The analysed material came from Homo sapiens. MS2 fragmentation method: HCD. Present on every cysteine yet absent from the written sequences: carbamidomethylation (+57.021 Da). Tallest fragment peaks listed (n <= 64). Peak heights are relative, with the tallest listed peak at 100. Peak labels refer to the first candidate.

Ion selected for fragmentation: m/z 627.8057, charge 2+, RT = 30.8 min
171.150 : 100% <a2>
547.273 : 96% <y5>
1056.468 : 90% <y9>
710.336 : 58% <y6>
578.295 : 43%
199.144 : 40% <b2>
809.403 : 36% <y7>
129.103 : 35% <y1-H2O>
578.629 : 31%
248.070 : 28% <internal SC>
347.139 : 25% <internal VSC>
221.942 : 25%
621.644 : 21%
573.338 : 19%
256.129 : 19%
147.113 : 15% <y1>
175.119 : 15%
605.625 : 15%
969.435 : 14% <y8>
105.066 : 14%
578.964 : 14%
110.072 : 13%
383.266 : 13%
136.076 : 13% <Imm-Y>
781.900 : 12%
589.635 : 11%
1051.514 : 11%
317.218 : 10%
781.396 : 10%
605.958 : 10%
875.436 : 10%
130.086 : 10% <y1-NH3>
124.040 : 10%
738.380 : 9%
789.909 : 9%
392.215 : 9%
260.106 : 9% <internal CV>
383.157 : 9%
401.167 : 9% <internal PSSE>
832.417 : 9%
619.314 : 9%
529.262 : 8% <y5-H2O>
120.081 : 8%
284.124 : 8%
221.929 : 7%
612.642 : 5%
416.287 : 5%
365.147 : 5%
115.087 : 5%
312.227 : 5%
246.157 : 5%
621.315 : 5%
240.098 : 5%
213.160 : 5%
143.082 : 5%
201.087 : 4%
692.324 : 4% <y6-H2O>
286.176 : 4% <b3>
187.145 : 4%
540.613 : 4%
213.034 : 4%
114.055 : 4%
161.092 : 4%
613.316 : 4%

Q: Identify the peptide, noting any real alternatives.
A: VVSCVYPSSEK (0.99)

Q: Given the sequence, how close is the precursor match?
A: Theoretical m/z 627.8054; mass error +0.5 ppm.

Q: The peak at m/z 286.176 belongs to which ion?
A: What appears at m/z 286.176 is b3, namely the first 3 residues (VVS), charge 1+.